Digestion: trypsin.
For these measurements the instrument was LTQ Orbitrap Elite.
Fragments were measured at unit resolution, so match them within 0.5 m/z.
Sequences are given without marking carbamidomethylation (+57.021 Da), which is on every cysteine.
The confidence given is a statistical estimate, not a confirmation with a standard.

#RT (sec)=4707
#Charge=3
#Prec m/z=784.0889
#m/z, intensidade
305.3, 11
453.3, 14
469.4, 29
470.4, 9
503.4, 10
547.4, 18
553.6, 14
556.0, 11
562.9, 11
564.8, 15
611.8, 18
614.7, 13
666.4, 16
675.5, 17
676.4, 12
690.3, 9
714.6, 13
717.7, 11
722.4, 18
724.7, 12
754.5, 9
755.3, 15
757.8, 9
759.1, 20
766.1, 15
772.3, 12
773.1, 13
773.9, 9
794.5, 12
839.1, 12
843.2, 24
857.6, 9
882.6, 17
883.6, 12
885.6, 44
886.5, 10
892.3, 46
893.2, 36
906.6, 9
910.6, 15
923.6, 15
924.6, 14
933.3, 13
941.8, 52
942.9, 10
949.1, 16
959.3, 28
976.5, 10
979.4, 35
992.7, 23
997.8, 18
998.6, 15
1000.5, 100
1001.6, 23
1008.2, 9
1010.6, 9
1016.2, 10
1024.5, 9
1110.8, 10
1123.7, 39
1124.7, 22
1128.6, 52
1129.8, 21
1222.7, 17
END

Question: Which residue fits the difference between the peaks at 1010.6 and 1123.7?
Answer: The separation is 113.1, consistent with leucine or isoleucine (L/I) at residue mass 113.1.

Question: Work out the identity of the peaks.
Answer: {"305.3": "y3", "547.4": "y5", "675.5": "y6", "885.6": "y8", "1000.5": "y9", "1128.6": "y10", "614.7": "y11^2", "714.6": "y13^2", "941.8": "y17^2", "469.4": "b5", "794.5": "b8", "923.6": "b9", "1010.6": "b10", "1123.7": "b11", "1222.7": "b12", "611.8": "b12^2", "959.3": "b18^2", "553.6": "b11-H2O^2", "773.1": "b15-H2O^2", "470.4": "b5 13C", "886.5": "y8 13C", "1001.6": "y9 13C", "1124.7": "b11 13C", "1129.8": "y10 13C"}

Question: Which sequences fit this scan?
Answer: AGVQLPDLESIVQDPIQLEASK, near certain, 99%

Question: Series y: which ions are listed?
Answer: y3, y5, y6, y8, y9, y10, y11, y13 and y17.

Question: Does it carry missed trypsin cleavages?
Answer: No, none.